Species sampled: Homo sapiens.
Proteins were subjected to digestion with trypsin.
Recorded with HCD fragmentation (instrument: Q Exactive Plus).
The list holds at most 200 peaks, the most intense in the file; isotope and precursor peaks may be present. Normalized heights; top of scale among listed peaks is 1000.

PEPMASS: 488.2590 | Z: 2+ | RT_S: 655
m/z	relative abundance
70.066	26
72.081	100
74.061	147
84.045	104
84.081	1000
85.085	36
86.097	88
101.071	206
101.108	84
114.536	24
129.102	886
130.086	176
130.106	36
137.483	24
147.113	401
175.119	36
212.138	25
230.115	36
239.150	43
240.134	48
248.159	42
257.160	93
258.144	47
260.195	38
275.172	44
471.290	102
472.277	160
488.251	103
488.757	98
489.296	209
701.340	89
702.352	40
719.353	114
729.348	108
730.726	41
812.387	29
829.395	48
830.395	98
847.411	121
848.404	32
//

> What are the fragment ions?
Imm-K-NH3	84.08
y1-H2O	129.10
y1	147.11
Imm-Q	101.07
y1-NH3	130.09
y7	847.41
y6	719.35
Imm-E-H2O	84.05
Imm-V	72.08
y7-NH3	830.40
b2	257.16
b6	701.34
a1	101.11
b7	829.40
b2-NH3	240.13
y2-NH3	258.14
y2	275.17
b2-H2O	239.15
Imm-K-NH3 M+1	85.09
y1-H2O M+1	130.11
b7-NH3	812.39

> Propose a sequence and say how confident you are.
KQEESVQK (99%)